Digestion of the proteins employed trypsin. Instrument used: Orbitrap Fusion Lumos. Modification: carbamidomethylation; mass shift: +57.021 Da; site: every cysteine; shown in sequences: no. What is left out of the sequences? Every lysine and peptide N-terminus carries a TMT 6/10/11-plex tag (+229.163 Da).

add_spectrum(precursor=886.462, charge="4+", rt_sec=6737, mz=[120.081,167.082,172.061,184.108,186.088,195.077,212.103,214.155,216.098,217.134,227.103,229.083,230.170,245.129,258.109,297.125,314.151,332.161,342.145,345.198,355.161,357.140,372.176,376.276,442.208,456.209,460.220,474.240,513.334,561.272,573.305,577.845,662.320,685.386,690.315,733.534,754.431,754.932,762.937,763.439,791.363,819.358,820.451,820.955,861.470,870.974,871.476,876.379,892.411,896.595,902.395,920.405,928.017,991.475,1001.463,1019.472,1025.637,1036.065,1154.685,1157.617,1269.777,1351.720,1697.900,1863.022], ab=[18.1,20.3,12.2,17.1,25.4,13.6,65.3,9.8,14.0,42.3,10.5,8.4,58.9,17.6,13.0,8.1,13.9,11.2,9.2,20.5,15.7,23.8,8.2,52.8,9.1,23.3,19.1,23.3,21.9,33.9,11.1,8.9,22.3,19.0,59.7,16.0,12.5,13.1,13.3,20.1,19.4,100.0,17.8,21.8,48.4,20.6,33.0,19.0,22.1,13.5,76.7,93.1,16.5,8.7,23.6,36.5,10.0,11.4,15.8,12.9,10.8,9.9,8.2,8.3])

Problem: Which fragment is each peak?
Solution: immonium F = 120.081 | PN-CO internal = 184.108 | PN internal = 212.103 | SQ internal = 216.098 | PF-CO internal = 217.134 | whole tag = 230.170 | PF internal = 245.129 | QE internal = 258.109 | PFS-H2O internal = 314.151 | PFS internal = 332.161 | b(1) = 345.198 | ELE internal = 372.176 | y(1) = 376.276 | PFSQ internal = 460.220 | b(2) = 474.240 | b(3) = 561.272 | PFSQL internal = 573.305 | y(5)++ = 577.845 | a(4) = 662.320 | b(4) = 690.315 | y(2) = 733.534 | y(8)-NH3++ = 754.431 | y(8)-NH3++ isotope = 754.932 | y(8)++ = 762.937 | y(8)++ isotope = 763.439 | a(5) = 791.363 | b(5) = 819.358 | y(9)++ = 820.451 | y(9)++ isotope = 820.955 | y(10)++ = 870.974 | y(10)++ isotope = 871.476 | a(6) = 892.411 | y(3) = 896.595 | b(6)-H2O = 902.395 | b(6) = 920.405 | a(7) = 991.475 | b(7)-H2O = 1001.463 | b(7) = 1019.472 | y(4) = 1025.637 | y(5) = 1154.685

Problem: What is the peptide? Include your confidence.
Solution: DESEETVPNPFSQLTDQELEEYKK [0.99]

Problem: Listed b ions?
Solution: b1, b2, b3, b4, b5, b6 and b7.

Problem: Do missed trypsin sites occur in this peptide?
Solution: 1 missed: after K23.

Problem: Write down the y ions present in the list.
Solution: y1, y2, y3, y4, y5, y8, y9 and y10.

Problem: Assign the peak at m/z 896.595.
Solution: m/z 896.595, ion y(3), the last 3 residues (YKK), charge 1+.